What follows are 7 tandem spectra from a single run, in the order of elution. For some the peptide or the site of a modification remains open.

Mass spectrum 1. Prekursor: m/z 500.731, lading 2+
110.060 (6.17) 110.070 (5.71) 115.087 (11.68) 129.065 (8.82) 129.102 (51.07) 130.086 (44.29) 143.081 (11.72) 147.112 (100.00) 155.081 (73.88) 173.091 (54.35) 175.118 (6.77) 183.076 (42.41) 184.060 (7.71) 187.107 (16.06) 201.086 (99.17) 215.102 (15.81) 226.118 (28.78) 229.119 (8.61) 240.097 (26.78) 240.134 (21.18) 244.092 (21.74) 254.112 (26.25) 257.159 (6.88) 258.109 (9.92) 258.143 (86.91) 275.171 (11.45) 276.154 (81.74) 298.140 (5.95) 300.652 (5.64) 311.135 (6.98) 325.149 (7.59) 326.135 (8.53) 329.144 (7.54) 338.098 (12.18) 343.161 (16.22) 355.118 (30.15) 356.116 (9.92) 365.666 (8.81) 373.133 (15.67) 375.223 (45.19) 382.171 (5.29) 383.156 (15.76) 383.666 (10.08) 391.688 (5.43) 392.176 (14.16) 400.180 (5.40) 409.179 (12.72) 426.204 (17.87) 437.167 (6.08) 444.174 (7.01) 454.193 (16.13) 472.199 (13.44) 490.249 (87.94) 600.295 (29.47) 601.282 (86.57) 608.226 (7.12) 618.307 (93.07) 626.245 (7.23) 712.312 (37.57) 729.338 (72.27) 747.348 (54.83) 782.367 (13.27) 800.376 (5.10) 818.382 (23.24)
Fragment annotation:
* 147.112 = y_1 +K
* 276.154 = y_2 +E
* 375.223 = y_3 +V
* 490.249 = y_4 +D
* 618.307 = y_5 +Q
* 729.338 = y_6 +E(-h2o)
* 800.376 = y_7 +A
* 201.086 = b_2 +EA
* 383.156 = b_4 +AE(-h2o)
* 626.245 = b_6 +QD
* 129.102 = y_1-H2O
* 130.086 = y_1-NH3
* 258.143 = y_2-H2O
* 600.295 = y_5-H2O
* 601.282 = y_5-NH3
* 300.652 = y_5-H2O(2+)
* 712.312 = y_6-NH3
* 782.367 = y_7-H2O
* 391.688 = y_7-H2O(2+)
* 392.176 = y_7-NH3(2+)
* 183.076 = b_2-H2O
* 254.112 = b_3-H2O
* 608.226 = b_6-H2O
* 173.091 = a_2
* 115.087 = internal-AA-CO
* 143.081 = internal-AA
* 187.107 = internal-DV-CO
* 215.102 = internal-DV
* 229.119 = internal-VE
* 240.097 = internal-E(-h2o)Q
* 244.092 = internal-QD
* 311.135 = internal-AE(-h2o)Q
* 343.161 = internal-QDV
* 382.171 = internal-AAE(-h2o)Q
* 454.193 = internal-E(-h2o)QDV
* 472.199 = internal-QDVE
First choice: EAAE(-h2o)QDVEK (prob. 80%); or E(-h2o)AAEQDVEK (prob. 5%)

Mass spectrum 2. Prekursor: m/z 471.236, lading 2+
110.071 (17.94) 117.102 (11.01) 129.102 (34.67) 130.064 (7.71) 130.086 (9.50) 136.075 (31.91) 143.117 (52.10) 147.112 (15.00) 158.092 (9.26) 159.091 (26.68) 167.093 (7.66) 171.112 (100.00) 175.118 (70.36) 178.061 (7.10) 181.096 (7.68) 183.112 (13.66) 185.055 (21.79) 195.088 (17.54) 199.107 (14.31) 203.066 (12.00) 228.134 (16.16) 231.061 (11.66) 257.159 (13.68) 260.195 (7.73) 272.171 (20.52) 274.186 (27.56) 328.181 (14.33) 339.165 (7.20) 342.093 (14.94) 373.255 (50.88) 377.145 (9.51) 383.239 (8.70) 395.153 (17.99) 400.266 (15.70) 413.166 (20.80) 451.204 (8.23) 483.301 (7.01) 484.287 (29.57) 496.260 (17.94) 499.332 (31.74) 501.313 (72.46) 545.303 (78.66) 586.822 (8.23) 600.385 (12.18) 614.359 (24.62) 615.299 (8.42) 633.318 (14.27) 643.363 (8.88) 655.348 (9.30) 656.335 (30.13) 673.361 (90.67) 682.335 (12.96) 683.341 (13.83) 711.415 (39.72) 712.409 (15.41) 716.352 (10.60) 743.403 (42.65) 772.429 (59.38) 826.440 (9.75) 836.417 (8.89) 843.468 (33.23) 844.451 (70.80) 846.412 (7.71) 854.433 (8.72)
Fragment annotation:
* 175.118 = y_1 +R
* 274.186 = y_2 +V
* 373.255 = y_3 +V
* 501.313 = y_4 +Q
* 600.385 = y_5 +V
* 711.415 = y_6 +E(-h2o)
* 826.440 = y_7 +D
* 231.061 = b_2 +DD
* 342.093 = b_3 +E(-h2o)
* 158.092 = y_1-NH3
* 257.159 = y_2-NH3
* 483.301 = y_4-H2O
* 484.287 = y_4-NH3
* 203.066 = a_2
* 339.165 = internal-E(-h2o)VQ
First choice: DDE(-h2o)VQVVR (prob. 90%)
Molecular formula: C39H64N12O15

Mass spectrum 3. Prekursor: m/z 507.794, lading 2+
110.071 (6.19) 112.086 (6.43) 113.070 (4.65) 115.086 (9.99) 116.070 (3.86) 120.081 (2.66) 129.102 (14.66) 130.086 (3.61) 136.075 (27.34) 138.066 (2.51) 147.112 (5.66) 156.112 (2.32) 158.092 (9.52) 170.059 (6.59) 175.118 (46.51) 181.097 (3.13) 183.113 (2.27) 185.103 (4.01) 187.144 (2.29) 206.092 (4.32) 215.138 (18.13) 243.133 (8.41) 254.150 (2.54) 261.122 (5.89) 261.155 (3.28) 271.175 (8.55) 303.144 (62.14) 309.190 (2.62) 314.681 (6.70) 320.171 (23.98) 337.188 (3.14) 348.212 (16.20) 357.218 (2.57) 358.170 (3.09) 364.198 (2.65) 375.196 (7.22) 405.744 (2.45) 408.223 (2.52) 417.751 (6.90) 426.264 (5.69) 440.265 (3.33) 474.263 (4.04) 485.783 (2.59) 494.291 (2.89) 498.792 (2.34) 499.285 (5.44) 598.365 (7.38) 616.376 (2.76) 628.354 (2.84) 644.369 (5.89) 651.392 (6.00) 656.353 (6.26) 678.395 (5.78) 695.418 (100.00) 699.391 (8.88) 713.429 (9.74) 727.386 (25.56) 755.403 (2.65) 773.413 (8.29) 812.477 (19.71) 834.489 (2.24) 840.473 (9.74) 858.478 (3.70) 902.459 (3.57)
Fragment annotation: none
First choice: unknown

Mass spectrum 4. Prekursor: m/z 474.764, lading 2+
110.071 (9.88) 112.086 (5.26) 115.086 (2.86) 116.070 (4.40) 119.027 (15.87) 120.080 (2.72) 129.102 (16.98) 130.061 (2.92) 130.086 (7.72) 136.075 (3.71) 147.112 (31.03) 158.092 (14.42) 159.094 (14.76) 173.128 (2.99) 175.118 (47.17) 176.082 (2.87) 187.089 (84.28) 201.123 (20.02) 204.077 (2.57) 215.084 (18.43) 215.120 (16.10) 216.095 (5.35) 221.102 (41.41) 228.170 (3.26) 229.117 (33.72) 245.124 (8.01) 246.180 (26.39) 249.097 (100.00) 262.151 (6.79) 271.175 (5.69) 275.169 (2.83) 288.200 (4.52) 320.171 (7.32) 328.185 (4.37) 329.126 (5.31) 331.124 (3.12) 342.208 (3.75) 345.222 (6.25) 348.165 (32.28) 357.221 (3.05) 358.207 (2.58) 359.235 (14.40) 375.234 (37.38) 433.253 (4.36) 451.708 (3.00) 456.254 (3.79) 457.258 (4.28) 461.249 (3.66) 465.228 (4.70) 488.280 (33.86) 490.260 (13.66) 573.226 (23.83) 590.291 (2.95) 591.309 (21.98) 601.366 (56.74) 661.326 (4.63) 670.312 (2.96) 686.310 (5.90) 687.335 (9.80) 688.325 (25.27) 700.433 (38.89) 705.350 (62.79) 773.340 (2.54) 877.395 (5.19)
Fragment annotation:
* 175.118 = y_1 +R
* 288.200 = y_2 +L
* 359.235 = y_3 +A
* 488.280 = y_4 +E
* 601.366 = y_5 +I
* 700.433 = y_6 +V
* 249.097 = b_2 +(pyro)-EH
* 348.165 = b_3 +V
* 461.249 = b_4 +I
* 590.291 = b_5 +E
* 661.326 = b_6 +A
* 158.092 = y_1-NH3
* 271.175 = y_2-NH3
* 342.208 = y_3-NH3
* 221.102 = a_2
* 320.171 = a_3
* 433.253 = a_4
* 110.071 = imm(H)
* 112.086 = imm(R-NH3)
First choice: (pyro)-EHVIEALR (prob. 70%)

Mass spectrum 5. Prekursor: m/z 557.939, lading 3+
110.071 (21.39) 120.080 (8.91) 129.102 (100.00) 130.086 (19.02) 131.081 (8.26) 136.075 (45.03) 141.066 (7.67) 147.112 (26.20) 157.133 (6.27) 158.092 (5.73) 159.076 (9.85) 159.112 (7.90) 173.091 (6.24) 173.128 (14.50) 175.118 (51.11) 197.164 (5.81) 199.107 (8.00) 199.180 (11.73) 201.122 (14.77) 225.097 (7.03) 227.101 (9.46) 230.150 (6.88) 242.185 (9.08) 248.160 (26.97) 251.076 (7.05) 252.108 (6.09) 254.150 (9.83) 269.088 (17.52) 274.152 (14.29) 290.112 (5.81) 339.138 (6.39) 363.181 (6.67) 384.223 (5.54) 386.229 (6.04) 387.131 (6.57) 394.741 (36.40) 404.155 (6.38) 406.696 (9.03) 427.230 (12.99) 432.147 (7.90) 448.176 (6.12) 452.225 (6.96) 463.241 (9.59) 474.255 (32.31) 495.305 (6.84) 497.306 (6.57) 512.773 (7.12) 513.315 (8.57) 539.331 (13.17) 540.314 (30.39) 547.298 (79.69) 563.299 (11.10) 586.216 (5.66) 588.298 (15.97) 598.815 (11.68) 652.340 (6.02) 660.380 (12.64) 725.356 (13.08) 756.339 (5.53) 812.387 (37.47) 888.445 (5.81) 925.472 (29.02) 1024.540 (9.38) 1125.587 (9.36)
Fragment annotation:
* 147.112 = y_1 +K
* 248.160 = y_2 +T
* 474.255 = y_4 +PE
* 588.298 = y_5 +N
* 725.356 = y_6 +H
* 363.181 = y_6(2+)
* 812.387 = y_7 +S
* 406.696 = y_7(2+)
* 925.472 = y_8 +I
* 463.241 = y_8(2+)
* 1024.540 = y_9 +V
* 512.773 = y_9(2+)
* 1125.587 = y_10 +T
* 563.299 = y_10(2+)
* 598.815 = y_11(2+) +A
* 159.076 = b_2 +AS
* 129.102 = y_1-H2O
* 130.086 = y_1-NH3
* 230.150 = y_2-H2O
* 141.066 = b_2-H2O
* 131.081 = a_2
* 339.138 = internal-SHN
* 452.225 = internal-ISHN
* 110.071 = imm(H)
* 136.075 = imm(Y)
First choice: ASGN(-nh3)YATVISHNPETK (prob. 40%)

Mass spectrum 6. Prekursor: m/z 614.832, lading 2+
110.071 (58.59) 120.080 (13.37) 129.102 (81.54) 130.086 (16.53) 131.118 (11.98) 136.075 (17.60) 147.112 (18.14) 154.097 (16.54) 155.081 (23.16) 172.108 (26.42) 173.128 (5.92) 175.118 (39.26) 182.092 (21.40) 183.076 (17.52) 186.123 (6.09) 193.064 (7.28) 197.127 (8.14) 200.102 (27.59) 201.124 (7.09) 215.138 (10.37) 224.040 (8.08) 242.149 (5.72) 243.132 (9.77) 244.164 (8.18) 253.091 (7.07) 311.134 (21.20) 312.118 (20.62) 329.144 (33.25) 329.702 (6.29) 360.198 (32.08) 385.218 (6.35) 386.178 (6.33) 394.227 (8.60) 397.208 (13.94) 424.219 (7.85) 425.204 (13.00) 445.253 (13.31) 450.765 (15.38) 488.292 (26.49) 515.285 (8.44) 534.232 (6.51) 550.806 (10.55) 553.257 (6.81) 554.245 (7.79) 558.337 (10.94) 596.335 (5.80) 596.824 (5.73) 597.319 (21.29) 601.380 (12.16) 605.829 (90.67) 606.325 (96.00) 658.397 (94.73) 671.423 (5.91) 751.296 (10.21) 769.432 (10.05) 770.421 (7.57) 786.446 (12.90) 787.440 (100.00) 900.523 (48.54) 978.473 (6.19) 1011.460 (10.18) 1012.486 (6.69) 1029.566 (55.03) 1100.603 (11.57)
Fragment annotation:
* 175.118 = y_1 +R
* 360.198 = y_3 +GQ
* 488.292 = y_4 +K
* 601.380 = y_5 +L
* 658.397 = y_6 +G
* 329.702 = y_6(2+)
* 787.440 = y_7 +E
* 394.227 = y_7(2+)
* 900.523 = y_8 +I
* 450.765 = y_8(2+)
* 1029.566 = y_9 +E
* 515.285 = y_9(2+)
* 1100.603 = y_10 +A
* 550.806 = y_10(2+)
* 200.102 = b_2 +QA
* 329.144 = b_3 +E
* 769.432 = y_7-H2O
* 385.218 = y_7-H2O(2+)
* 182.092 = b_2-H2O
* 183.076 = b_2-NH3
* 311.134 = b_3-H2O
* 312.118 = b_3-NH3
* 424.219 = b_4-H2O
* 425.204 = b_4-NH3
* 553.257 = b_5-H2O
* 554.245 = b_5-NH3
* 172.108 = a_2
* 605.829 = precursor-H2O(2+)
* 606.325 = precursor-NH3(2+)
* 186.123 = internal-KG
* 215.138 = internal-EI-CO
* 243.132 = internal-EI
First choice: QAEIEGLKGQR (prob. 99%)
Molecular formula: C51H89N17O18

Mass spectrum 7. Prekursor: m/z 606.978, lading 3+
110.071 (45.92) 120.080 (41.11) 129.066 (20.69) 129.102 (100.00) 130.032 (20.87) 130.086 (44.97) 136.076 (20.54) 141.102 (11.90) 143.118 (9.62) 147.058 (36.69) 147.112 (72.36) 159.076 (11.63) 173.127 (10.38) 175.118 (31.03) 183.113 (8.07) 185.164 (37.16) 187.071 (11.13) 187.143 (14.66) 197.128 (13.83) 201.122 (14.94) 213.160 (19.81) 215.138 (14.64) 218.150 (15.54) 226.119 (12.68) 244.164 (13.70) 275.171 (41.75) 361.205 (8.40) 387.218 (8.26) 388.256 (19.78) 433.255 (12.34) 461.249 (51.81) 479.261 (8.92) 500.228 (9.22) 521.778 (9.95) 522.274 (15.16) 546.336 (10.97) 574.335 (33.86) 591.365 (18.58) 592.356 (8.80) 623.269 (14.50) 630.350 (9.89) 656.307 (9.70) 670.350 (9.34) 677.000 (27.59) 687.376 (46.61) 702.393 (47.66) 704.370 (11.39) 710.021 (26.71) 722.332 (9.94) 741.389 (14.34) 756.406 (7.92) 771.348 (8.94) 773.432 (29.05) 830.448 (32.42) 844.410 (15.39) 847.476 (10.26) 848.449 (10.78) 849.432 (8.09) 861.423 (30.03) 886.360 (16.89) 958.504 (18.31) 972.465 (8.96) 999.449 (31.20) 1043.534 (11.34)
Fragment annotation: none
First choice: unassigned

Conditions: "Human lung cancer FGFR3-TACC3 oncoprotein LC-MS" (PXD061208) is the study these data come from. The sample derives from Homo sapiens. Recorded for this sample: strain: A549; material: cell lysate immunoprecipitate; genotype: FGFR3 overexpression; extract: anti-FLAG immunoprecipitation. The digest was prepared with trypsin. MS instrument: Orbitrap Exploris 480 | fragmentation: HCD.